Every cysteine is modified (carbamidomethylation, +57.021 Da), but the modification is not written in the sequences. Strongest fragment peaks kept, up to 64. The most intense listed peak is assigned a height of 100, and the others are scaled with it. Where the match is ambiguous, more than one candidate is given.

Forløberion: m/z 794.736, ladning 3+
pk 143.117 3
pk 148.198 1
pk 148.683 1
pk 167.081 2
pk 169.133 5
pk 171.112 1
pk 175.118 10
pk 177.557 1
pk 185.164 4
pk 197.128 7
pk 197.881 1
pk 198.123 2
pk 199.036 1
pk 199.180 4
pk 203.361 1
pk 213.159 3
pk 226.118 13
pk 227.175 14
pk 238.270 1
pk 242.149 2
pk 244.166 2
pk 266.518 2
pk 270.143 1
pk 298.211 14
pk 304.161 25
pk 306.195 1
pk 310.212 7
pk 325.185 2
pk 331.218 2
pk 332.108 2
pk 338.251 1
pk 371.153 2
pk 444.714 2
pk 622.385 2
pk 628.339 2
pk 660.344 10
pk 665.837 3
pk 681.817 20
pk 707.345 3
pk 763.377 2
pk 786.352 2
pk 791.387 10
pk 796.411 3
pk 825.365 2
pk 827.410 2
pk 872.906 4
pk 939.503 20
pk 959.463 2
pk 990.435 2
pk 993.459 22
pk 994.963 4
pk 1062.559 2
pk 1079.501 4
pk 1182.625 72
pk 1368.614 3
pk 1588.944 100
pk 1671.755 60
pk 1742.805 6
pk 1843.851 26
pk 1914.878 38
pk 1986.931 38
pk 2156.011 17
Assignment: LLAVAATAPPDAPN[+0.9840]REEVFDER
Assignment confidence: probable
Mods: deamidation on N14; Monoisotopic mass: 2381.1863 Da; Backbone bonds with an ion: 11 of 21; Source protein: Vinculin (VCL, P18206); Measured neutral mass: 2381.186 Da; Order not fixed by the main ion series: P9-D11, A12-N14, R15-D20
Identified fragments:
1671.755 y14
1914.878 y17
1843.851 y16
304.161 y2
993.459 y18 2+
681.817 y11 2+
2156.011 y20
227.175 b2
298.211 b3
175.118 y1
1742.805 y15
1079.501 y8
199.180 a2
143.117 internal AV-CO
622.385 b7-H2O
242.149 internal AVA
270.143 internal TAP
171.112 internal AV

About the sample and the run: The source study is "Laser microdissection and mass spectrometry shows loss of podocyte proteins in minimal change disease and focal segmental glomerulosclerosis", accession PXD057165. The sample was sourced from Homo sapiens. Observational proteomic study comparing podocyte proteins in laser-microdissected glomeruli from kidney biopsies of adults with minimal change disease and primary focal segmental glomerulosclerosis against membranous nephropathy (proteinuric control) and time-zero kidney transplant biopsies (nonproteinuric control). Each case was processed and analysed separately by label-free LC-MS/MS. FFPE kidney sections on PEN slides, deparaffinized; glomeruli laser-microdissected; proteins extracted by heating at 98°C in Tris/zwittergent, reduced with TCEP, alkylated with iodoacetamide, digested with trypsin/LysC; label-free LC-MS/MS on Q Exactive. Sample details: material: kidney glomeruli (laser-microdissected, FFPE biopsy); clinical group: minimal change disease. Cleavage enzyme: trypsin. Instrument used: Q Exactive.